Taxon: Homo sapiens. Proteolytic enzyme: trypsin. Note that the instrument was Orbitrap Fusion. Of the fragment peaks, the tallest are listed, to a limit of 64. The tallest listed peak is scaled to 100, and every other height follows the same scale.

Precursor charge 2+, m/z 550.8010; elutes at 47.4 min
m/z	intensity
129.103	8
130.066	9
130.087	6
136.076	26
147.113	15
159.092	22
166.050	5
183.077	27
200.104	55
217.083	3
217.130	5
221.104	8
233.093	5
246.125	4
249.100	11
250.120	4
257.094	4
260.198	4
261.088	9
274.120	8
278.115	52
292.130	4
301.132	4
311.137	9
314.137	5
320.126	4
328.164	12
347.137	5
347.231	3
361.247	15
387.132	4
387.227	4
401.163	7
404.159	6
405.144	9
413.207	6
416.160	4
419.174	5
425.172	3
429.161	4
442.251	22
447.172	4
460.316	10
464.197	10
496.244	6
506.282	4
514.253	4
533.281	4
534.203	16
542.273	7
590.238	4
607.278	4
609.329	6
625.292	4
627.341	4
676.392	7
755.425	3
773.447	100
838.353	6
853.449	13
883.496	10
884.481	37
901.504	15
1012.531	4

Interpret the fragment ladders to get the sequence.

From precursor m/z 550.8010 and charge 2+, the neutral mass comes to 1099.587 Da.

y series, read from the C-terminus, beginning at water plus a proton (19.018):
y1 147.113: +128.095 = K
y2 260.198: +113.085 = L/I
y3 361.247: +101.049 = T
y4 460.316: +99.069 = V
y6 676.392: +216.076 = a gap (could be D + T, or E + S, in either order)
y7 773.447: +97.055 = P
y8 901.504: +128.057 = Q
From the final y ion to the full peptide (MH+): 199.09 = a gap (could be A + Q, in either order)

For the b series, read from the N-terminus and start from a proton (1.007):
b2 200.104: +199.097 = a gap (could be A + Q, in either order)
b3 328.164: +128.060 = Q

That gives [199.097]QP[216.076]VTLK; these steps do not settle the rest. L is written for L/I.

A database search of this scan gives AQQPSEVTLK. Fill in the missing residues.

199.097 Da is AQ, whose residues add up to 199.096.
216.076 Da is SE, whose residues add up to 216.075.
Peptide mass: 1099.587 Da (calculated).

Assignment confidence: 0.99
Peak identities:
129.103 y1-18
130.087 y1-17
147.113 y1
183.077 b2-17
200.104 b2
217.083 internal-SE
260.198 y2
311.137 b3-17
314.137 internal-PSE
328.164 b3
361.247 y3
387.227 y7^2
413.207 internal-PSEV
442.251 y8-18^2
460.316 y4
506.282 y9-18^2
514.253 internal-PSEVT
627.341 internal-PSEVTL
676.392 y6
773.447 y7
883.496 y8-18
884.481 y8-17
901.504 y8
1012.531 y9-17